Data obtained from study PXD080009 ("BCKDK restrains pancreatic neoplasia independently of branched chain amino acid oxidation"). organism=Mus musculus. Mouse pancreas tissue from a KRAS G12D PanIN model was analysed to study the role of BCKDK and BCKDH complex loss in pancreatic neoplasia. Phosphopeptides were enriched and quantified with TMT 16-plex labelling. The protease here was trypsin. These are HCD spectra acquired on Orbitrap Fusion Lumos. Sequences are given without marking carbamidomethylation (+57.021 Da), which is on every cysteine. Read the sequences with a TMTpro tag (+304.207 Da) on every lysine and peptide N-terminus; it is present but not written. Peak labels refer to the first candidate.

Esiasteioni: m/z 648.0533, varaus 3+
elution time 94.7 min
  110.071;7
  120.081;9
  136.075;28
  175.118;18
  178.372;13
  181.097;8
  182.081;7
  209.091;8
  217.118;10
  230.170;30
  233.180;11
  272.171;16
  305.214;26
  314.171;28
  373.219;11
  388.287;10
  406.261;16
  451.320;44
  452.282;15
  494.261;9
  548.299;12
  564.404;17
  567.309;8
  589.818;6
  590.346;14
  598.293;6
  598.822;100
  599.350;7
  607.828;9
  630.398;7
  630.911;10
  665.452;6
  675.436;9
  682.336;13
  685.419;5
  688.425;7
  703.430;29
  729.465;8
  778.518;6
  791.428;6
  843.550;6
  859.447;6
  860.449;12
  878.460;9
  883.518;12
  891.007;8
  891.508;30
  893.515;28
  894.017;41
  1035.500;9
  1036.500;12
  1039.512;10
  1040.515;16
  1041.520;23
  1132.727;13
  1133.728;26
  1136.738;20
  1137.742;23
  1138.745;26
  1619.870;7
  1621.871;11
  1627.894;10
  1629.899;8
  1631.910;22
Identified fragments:
mz,ion
451.320,y1 +K
564.404,y2 +L
665.452,y3 +T
630.911,y5++ +KY
688.425,y6++ +D
452.282,b1 +F
567.309,b2 +D
682.336,b3 +D
120.081,imm F
136.075,imm Y
305.214,cleaved tag
Ranking: {"FDDKYTLK": "confident, 99%"}
PTMs: only the fixed ones
Explained intensity: 18%
Bond coverage: 6 of 7
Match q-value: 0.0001
Protein match: Signal peptidase complex subunit 2 (Spcs2, Q9CYN2)
Species: Mus musculus
Measured neutral mass: 1941.138 Da
Order taken from the database: K4-Y5